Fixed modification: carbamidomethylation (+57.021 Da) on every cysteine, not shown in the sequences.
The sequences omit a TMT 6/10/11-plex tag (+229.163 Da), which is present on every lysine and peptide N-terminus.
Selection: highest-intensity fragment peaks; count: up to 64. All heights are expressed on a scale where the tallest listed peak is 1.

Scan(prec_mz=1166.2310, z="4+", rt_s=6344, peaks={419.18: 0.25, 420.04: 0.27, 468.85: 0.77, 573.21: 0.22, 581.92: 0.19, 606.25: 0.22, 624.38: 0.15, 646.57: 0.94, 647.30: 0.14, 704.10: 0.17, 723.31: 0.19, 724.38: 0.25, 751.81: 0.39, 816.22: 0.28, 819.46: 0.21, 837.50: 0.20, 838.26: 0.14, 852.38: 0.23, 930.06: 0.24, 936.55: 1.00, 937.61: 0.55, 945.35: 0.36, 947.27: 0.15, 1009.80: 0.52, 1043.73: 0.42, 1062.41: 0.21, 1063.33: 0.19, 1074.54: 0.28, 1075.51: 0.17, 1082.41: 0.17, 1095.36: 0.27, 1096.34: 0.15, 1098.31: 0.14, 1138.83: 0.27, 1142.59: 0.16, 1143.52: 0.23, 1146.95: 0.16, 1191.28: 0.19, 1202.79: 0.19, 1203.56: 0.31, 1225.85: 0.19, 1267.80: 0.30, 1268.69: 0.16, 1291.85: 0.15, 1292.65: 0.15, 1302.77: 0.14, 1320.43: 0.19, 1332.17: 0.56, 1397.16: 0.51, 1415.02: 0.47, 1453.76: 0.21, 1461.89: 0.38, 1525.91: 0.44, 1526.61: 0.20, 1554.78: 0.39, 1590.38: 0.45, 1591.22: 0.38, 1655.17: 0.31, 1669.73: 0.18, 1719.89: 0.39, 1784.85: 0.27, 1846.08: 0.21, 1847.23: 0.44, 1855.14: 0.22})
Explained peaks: 419.18 [b6^2+], 468.85 [b7^2+], 573.21 [y5-H2O], 581.92 [b9^2+], 606.25 [b4-H2O], 624.38 [b4], 646.57 [b10^2+], 723.31 [b5], 751.81 [b12^2+], 816.22 [b13^2+], 819.46 [b6-H2O], 837.50 [b6], 936.55 [b7], 937.61 [b7 iso1], 945.35 [b15^2+], 1009.80 [b16^2+], 1138.83 [b18^2+], 1203.56 [b19^2+], 1267.80 [b20^2+], 1291.85 [b10], 1332.17 [b21^2+], 1525.91 [b24^2+], 1590.38 [b25^2+], 1655.17 [b26^2+]
Top hit: HSGLVNVPEEPIEEEEEEEEEEEEEEEEDQDM[+15.9949]DADDR (confidence 99%)
Modified residues: oxidation on M32
Elemental formula: C184[13C]4H282N45[15N]O90S
Error: +4.7 ppm
Protein: Nuclear cap-binding protein subunit 3 (NCBP3, Q53F19)
Location: 332-368
Neutral mass: 4660.895 Da

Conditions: Source species: Homo sapiens. Sample details: run type: fraction series; strain: Jurkat; material: cells; health: T-cell acute lymphoblastic leukemia cell line; time: 4 hours; tmt channels: vehicle (DMSO) x3, ALV1 1 µM, ALV2 1 µM; fraction: 1. Proteins were proteolysed with trypsin. The instrument was Orbitrap Fusion Lumos, and the fragmentation method was CID. Expect fragment mass errors of up to 0.5 m/z.